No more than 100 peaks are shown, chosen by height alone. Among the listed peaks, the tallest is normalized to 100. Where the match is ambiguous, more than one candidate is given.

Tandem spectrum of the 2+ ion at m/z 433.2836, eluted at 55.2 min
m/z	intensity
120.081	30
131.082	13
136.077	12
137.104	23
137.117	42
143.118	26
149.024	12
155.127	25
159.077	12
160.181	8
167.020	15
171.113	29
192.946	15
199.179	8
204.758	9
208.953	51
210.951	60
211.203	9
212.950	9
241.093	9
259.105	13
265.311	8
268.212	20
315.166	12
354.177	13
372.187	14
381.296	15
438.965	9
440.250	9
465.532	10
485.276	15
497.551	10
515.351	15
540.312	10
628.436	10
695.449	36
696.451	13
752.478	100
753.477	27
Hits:
- LGNSLLLK[Label:13C(6)15N(2)]: 0.99
Modified residues: a heavy SILAC label on K8; Calculated monoisotopic mass: 864.5524 Da; Error: +0.3 ppm; Intensity explained: 53%; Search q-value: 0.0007; Protein match: Cleavage and polyadenylation specificity factor subunit 1 (CPSF1, Q10570); Position in protein: 388-395; Neutral mass: 864.553 Da
Peak annotations: y1 155.127 | y2 268.212 | y3 381.296 | y6 695.449 | y7 752.478 | b2 171.113 | b4 372.187 | b5 485.276 | y1-H2O 137.117 | b4-H2O 354.177 | a2 143.118 | internal GNS-H2O 241.093 | internal GNS 259.105 | internal NSL 315.166 | y6+i 696.451 | y7+i 753.477

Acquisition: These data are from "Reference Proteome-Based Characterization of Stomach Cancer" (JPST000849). The sample comes from Homo sapiens. Sample details: strain: MKN-45; material: cells; health: stomach cancer; fraction: fraction 7. For digestion, trypsin was used. How were the spectra acquired? On Q Exactive, using HCD.